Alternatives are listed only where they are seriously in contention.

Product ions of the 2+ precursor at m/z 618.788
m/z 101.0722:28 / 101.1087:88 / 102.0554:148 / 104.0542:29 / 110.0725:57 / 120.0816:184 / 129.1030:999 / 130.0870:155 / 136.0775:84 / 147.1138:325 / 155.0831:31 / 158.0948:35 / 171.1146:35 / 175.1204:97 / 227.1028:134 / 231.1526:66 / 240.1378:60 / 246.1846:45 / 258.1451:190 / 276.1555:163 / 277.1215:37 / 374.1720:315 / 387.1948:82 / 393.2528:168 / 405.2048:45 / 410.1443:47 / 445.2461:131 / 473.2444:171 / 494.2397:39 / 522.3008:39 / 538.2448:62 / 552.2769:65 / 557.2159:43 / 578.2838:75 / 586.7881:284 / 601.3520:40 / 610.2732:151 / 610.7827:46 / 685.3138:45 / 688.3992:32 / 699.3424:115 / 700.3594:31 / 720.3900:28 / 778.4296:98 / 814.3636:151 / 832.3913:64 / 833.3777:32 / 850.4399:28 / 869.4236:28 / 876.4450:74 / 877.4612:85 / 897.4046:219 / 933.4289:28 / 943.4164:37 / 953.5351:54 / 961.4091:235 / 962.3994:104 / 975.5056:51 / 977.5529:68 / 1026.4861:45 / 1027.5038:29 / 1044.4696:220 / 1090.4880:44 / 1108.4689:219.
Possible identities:
- KFM(ox)DFFEEK, 99%
Formula: C58H81N11O17S
Calculated monoisotopic mass: 1235.5533 Da
Intensity explained: 62%
Bonds covered: 7 of 8
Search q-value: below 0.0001
Protein match: Uncharacterized protein (DEACI_1926, A0A8S0WFQ9)
Taxon: Acididesulfobacillus acetoxydans
Observed mass: 1235.561 Da
Order not fixed by the main ion series: F2-M3
Ions assigned: 101.11 = a1 | 102.06 = imm E | 104.05 = imm M | 120.08 = imm F | 129.10 = y1-18 | 130.09 = y1-17 | 147.11 = y1 | 258.15 = y2-18 | 276.16 = y2 | 387.19 = y3-18 | 405.20 = y3 | 538.24 = b4 | 552.28 = y4 | 586.79 = p-64(2+) | 610.27 = p-17(2+) | 685.31 = b5 | 699.34 = y5 | 814.36 = y6 | 832.39 = b6 | 897.40 = y7-64 | 933.43 = a7 | 943.42 = b7-18 | 961.41 = b7 | 1044.47 = y8-64 | 1108.47 = y8

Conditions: Sample species: Acididesulfobacillus acetoxydans. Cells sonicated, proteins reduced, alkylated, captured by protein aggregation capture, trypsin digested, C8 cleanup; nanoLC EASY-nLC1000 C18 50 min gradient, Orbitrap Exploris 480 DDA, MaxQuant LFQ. Experimental condition: strain: DSM 29876; material: cells; medium: anoxic basal medium with glycerol and yeast extract; time: mid-exponential phase; treatment: nitrate as electron acceptor (20 mM nitrate). For digestion, trypsin was used. Acquisition details: instrument Orbitrap Exploris 480, fragmentation HCD.